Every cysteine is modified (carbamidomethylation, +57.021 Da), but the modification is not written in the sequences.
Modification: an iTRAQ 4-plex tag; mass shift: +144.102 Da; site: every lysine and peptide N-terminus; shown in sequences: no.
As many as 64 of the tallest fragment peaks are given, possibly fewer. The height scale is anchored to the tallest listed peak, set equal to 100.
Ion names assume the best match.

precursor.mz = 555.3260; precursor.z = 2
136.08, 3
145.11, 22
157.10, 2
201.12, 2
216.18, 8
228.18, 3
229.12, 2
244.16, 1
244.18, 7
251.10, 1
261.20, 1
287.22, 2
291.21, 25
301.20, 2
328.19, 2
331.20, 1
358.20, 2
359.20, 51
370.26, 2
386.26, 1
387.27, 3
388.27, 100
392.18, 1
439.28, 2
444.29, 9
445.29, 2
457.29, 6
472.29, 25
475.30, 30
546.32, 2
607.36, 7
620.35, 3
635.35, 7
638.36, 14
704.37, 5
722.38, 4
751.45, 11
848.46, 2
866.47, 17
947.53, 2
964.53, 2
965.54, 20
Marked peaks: 291.21 is y1+ +K; 388.27 is y2+ +P; 475.30 is y3+ +S; 638.36 is y4+ +Y; 751.45 is y5+ +L; 866.47 is y6+ +D; 244.18 is b1+ +V; 359.20 is b2+ +D; 472.29 is b3+ +L; 635.35 is b4+ +Y; 722.38 is b5+ +S; 370.26 is y2-H2O+; 457.29 is y3-H2O+; 620.35 is y4-H2O+; 848.46 is y6-H2O+; 704.37 is b5-H2O+; 216.18 is a1+; 444.29 is a3+; 607.36 is a4+; 546.32 is prec-H2O++; 201.12 is int. DL-CO; 229.12 is int. DL; 251.10 is int. YS; 392.18 is int. DLY; 136.08 is imm(Y); 145.11 is whole tag
Candidate sequences:
1. VDLYSPK (confidence 99%)
Modifications: only the fixed ones
Formula: C46[13C]6H84N10[15N]2O14
Calculated mass: 1108.6372 Da
Mass error: +0.2 ppm
Bonds covered: 6 of 6
Observed mass: 1108.637 Da
Order not shown by the fragments: none

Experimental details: The biological material was derived from Mus musculus. Sample details: material: sperm; itraq mix: Cmtm4 knockout and wild type. Enzyme used for proteolysis: trypsin. Data were collected on Q Exactive.